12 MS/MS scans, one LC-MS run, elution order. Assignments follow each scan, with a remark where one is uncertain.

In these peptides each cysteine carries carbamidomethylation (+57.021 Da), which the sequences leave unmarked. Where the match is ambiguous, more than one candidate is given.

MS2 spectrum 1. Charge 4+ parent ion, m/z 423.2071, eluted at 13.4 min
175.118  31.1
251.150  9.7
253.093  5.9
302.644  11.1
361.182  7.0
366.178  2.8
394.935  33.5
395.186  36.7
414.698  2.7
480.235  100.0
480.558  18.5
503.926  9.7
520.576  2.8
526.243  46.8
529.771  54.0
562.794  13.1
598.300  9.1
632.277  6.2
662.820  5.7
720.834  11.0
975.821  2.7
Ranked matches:
  LHDEHVANGRAEGER (prob. 0.99)
PTMs: none | Mass error: +0.8 ppm | Intensity explained: 87% | Backbone bonds with an ion: 8 of 14 | Neutral mass: 1688.799 Da
Fragment annotation: 175.12: y1, 251.15: b2, 253.09: int(HD), 361.18: y3, 366.18: b3, 394.94: y14++++, 395.19: y14++++ iso1, 480.24: y9++, 480.56: y13+++, 526.24: y14+++, 529.77: y10++, 598.30: y11++, 632.28: b5, 662.82: y12++

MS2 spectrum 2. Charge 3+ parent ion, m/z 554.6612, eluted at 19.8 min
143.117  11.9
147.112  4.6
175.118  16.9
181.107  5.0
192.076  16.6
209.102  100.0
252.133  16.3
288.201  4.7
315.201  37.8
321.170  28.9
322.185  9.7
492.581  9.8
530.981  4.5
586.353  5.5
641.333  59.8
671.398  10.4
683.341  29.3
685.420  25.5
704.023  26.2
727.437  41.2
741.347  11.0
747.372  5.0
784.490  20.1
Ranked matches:
  AHIDGGAKKVVISAPAK (prob. 0.90)
PTMs: none | Mass error: -0.4 ppm | Intensity explained: 51% | Backbone bonds with an ion: 8 of 16 | Neutral mass: 1660.962 Da
Fragment annotation: 147.11: y1, 181.11: a2, 209.10: b2, 315.20: y3, 322.19: b3, 530.98: y16+++, 586.35: y6, 685.42: y7, 727.44: y15++, 784.49: y8

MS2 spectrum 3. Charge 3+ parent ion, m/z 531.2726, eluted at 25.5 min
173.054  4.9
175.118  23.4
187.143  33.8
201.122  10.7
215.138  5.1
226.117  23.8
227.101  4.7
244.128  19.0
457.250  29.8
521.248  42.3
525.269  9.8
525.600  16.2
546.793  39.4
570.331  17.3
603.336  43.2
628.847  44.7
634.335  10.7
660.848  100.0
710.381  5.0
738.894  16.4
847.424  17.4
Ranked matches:
  DGVDLSKDKIAM[+15.9949]QR (prob. 0.98)
PTMs: oxidation on M12 | Mass error: -4.8 ppm | Intensity explained: 84% | Backbone bonds with an ion: 8 of 13 | Neutral mass: 1590.796 Da
Fragment annotation: 173.05: b2, 175.12: y1, 201.12: int(LS), 244.13: a3, 457.25: y4-CH4SO, 521.25: y4, 525.27: precursor-H2O+++, 525.60: precursor-NH3+++, 546.79: y9++, 570.33: y5-CH4SO, 603.34: y10++, 628.85: y11-CH4SO++, 634.34: y5, 660.85: y11++, 710.38: y12++, 738.89: y13++

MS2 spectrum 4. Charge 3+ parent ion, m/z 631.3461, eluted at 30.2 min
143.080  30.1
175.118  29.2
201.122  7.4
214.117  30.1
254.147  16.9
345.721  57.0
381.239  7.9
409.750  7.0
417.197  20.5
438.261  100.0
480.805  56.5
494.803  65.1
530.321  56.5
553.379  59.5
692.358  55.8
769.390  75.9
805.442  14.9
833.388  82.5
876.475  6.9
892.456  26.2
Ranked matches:
  RVAIIHAGGLAPGM[+15.9949]NTAAR (prob. 0.90)
PTMs: oxidation on M14 | Mass error: -2.4 ppm | Intensity explained: 73% | Backbone bonds with an ion: 8 of 18 | Neutral mass: 1891.016 Da
Fragment annotation: 143.08: int(AA), 175.12: y1, 345.72: b6++, 381.24: b7++, 409.75: b8++, 417.20: y8++, 438.26: b9++, 494.80: b10++, 530.32: b11++, 553.38: b5, 769.39: y8-CH4SO, 833.39: y8

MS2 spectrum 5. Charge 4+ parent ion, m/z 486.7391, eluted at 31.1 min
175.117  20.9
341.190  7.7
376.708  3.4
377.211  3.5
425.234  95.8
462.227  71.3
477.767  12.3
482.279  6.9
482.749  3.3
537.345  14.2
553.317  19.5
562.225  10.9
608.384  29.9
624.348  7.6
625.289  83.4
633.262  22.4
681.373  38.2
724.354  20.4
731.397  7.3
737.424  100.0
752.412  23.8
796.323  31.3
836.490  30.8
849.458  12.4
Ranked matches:
  ERM[+15.9949]EAYLADPAGAAHVAR (prob. 0.99)
PTMs: oxidation on M3 | Mass error: -2.4 ppm | Intensity explained: 45% | Backbone bonds with an ion: 11 of 17 | Neutral mass: 1942.927 Da
Fragment annotation: 175.12: y1, 341.19: y7++, 376.71: y8++, 425.23: y9++, 482.28: y4, 482.75: y10++, 553.32: y5, 562.23: b4, 624.35: y6, 633.26: b5, 681.37: y7, 752.41: y8, 796.32: b6, 849.46: y9

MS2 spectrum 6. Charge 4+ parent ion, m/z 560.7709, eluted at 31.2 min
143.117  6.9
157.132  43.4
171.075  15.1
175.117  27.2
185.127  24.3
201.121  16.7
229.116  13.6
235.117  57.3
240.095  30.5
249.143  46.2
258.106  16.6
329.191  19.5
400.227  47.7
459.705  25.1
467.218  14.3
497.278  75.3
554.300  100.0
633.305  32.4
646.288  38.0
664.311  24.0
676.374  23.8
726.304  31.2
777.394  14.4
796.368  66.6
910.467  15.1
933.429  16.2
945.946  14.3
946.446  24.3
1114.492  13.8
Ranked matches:
  IAPHTVGICGSDVHYYTHGR (prob. 0.90)
PTMs: only the fixed ones | Mass error: -2.1 ppm | Intensity explained: 36% | Backbone bonds with an ion: 8 of 19 | Neutral mass: 2239.054 Da
Fragment annotation: 157.13: a2, 175.12: y1, 185.13: b2, 467.22: y7++, 633.31: y5, 646.29: y11++, 676.37: b7, 726.30: y12++, 796.37: y6, 933.43: y7

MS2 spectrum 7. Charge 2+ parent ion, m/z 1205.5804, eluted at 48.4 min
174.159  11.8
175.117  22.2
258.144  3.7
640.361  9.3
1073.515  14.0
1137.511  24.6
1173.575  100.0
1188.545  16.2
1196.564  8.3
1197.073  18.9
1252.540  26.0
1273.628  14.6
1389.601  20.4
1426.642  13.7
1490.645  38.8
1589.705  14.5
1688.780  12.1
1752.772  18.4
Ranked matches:
  SLGVTTVYVTHDQTEALTM[+15.9949]GDR (prob. 0.90)
PTMs: oxidation on M19 | Mass error: -0.8 ppm | Intensity explained: 97% | Backbone bonds with an ion: 8 of 21 | Neutral mass: 2409.146 Da
Fragment annotation: 175.12: y1, 258.14: b3, 640.36: b7-H2O, 1073.52: y10-CH4SO, 1137.51: y10, 1173.58: precursor-CH4SO++, 1188.55: y11-CH4SO, 1196.56: precursor-H2O++, 1197.07: precursor-NH3++, 1252.54: y11, 1273.63: b12, 1389.60: y12, 1426.64: y13-CH4SO, 1490.65: y13, 1589.71: y14, 1688.78: y15-CH4SO, 1752.77: y15

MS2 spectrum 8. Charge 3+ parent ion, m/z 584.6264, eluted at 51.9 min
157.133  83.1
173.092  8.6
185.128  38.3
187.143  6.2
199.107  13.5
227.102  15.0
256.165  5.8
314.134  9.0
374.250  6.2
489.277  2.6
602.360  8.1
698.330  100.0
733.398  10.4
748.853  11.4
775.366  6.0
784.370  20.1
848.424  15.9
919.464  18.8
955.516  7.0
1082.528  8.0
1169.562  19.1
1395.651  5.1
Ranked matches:
  AIATPESYADMIDRAK (prob. 0.99)
PTMs: none | Mass error: +0.8 ppm | Intensity explained: 97% | Backbone bonds with an ion: 11 of 15 | Neutral mass: 1750.857 Da
Fragment annotation: 157.13: a2, 173.09: int(AT), 185.13: b2, 199.11: int(TP), 227.10: int(PE), 256.17: b3, 314.13: int(PES), 374.25: y3, 489.28: y4, 602.36: y5, 698.33: y12++, 733.40: y6, 748.85: y13++, 775.37: y14-H2O++, 784.37: y14++, 848.42: y7, 919.46: y8, 1082.53: y9, 1169.56: y10, 1395.65: y12

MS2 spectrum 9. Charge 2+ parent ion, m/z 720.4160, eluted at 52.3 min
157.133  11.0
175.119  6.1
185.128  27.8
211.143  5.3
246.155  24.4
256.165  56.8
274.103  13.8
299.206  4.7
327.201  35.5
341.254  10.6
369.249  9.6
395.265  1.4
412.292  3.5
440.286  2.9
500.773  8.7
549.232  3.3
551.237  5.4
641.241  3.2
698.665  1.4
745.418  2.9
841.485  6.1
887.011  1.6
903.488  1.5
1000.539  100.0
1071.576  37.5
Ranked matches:
  LAAIAVAERVAAER (prob. 0.75)
Neutral mass: 1438.817 Da
Fragment annotation: 157.13: a2, 175.12: y1, 185.13: b2, 256.17: b3, 327.20: int(AAIA), 341.25: a4, 369.25: b4, 412.29: a5, 440.29: b5

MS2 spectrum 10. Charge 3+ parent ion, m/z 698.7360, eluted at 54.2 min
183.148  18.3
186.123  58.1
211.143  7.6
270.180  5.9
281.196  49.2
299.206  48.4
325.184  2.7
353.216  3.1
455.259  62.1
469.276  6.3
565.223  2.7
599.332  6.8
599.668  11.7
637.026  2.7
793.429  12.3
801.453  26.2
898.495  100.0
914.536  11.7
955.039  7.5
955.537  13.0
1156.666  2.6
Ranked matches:
  GKLPLNSEVEILGIREAQK (prob. 0.90)
PTMs: none | Mass error: +0.8 ppm | Intensity explained: 83% | Backbone bonds with an ion: 6 of 18 | Neutral mass: 2093.186 Da
Fragment annotation: 183.15: int(LP-CO), 186.12: b2, 211.14: int(LP), 281.20: b3-H2O, 299.21: b3, 325.18: int(PLN), 599.33: y16+++, 599.67: y16+++ iso1, 637.03: y17+++, 793.43: y14++, 801.45: y7, 898.50: y16++, 914.54: y8, 955.04: y17++, 955.54: y17++ iso1, 1156.67: y10

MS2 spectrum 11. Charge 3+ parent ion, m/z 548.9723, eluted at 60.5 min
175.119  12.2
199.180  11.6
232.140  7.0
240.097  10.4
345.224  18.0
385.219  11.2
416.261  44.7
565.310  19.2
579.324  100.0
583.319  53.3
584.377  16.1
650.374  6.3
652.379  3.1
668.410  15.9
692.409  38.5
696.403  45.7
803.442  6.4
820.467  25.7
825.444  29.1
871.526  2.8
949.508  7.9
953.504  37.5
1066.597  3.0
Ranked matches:
  REVPTIEQLYALGR (prob. 0.99)
PTMs: none | Mass error: -2.7 ppm | Intensity explained: 90% | Backbone bonds with an ion: 10 of 13 | Neutral mass: 1643.895 Da
Fragment annotation: 175.12: y1, 232.14: y2, 345.22: y3, 385.22: b3, 416.26: y4, 565.31: b5-H2O, 579.32: y5, 583.32: b5, 668.41: a6, 692.41: y6, 696.40: b6, 803.44: y7-NH3, 820.47: y7, 825.44: b7, 949.51: y8, 953.50: b8, 1066.60: b9

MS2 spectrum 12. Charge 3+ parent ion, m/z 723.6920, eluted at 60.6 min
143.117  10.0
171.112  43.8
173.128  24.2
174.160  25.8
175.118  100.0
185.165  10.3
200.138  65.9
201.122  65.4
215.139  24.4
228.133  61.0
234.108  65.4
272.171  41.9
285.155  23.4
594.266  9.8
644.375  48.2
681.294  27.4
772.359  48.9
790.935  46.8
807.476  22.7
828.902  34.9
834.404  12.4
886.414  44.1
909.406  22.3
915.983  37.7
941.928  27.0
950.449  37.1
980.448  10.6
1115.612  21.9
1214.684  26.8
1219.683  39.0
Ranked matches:
  LGVQDLFNSSKADLSGM[+15.9949]SGAR (prob. 0.99)
PTMs: oxidation on M17 | Mass error: +0.5 ppm | Intensity explained: 41% | Backbone bonds with an ion: 10 of 20 | Neutral mass: 2168.054 Da
Fragment annotation: 143.12: a2, 171.11: b2, 175.12: y1, 285.16: int(GVQ), 594.27: y6, 681.29: y7, 772.36: y15++, 828.90: y16++, 886.41: y17++, 909.41: y9, 941.93: y18-NH3++, 950.45: y18++, 980.45: y10

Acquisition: Enzyme used for proteolysis: trypsin. Note that the instrument was Q Exactive.